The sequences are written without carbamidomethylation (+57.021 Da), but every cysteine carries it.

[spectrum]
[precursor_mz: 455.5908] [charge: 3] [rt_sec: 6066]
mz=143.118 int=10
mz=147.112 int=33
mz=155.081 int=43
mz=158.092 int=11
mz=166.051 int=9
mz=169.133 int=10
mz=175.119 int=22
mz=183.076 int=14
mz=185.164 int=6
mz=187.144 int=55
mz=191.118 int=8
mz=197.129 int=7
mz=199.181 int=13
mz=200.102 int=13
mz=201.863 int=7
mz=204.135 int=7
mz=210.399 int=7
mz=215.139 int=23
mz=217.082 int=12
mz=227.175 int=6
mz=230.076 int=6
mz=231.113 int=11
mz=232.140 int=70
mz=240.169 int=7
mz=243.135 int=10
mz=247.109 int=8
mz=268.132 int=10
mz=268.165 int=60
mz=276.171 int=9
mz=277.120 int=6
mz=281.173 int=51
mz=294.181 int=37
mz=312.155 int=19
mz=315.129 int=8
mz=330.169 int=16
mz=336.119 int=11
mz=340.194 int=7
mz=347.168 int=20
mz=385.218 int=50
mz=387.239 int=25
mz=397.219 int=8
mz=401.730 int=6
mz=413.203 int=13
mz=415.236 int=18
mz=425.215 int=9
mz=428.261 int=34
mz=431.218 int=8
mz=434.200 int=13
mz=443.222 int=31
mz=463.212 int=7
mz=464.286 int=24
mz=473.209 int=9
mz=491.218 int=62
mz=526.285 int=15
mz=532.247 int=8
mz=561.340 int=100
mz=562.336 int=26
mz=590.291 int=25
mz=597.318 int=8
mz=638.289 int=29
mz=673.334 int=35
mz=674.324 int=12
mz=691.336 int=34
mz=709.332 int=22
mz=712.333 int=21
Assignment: KGAGEFTLPGLFK
How sure: very strong, 99%
Not ruled out: none
Share of listed intensity explained: 38%; Cleavages seen: 9 of 12; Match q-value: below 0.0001
Explained peaks: {"147.112": "y1", "204.135": "y3^2+", "268.165": "internal LPG", "276.171": "y2-H2O", "281.173": "y5^2+", "294.181": "y2", "315.129": "internal GAGE", "415.236": "internal PGLF", "425.215": "b5-H2O", "443.222": "b5", "464.286": "y4", "526.285": "y9^2+", "561.340": "y5", "590.291": "b6", "673.334": "b7-H2O", "674.324": "b7-NH3", "691.336": "b7"}

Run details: Biological source: Cupriavidus metallidurans CH34. Sample details: medium: Tris-buffered mineral salt medium with sodium gluconate. enzyme=trypsin. How were the spectra acquired? On Orbitrap Exploris 480, using HCD.